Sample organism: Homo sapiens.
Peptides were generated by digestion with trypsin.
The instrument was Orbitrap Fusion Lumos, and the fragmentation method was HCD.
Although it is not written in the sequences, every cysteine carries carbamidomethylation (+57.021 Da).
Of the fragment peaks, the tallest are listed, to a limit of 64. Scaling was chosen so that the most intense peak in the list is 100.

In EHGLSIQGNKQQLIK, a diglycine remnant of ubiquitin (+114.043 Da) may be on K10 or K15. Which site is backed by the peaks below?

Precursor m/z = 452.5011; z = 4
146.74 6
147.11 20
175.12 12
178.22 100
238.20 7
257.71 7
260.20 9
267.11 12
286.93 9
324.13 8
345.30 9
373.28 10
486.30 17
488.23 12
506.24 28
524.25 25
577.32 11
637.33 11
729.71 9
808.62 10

y1 at 147.11, y2 at 260.20 and y3 at 373.28 can be matched with the modification on K10, but not with it on K15. The modification sits at K10, so the peptide is EHGLSIQGNK[GG]QQLIK.

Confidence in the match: 99%
What each peak is:
y1	147.11
y2	260.20
y3	373.28
b2	267.11
b3	324.13
b5	524.25
b6	637.33
y9-17^2	577.32
b5-18	506.24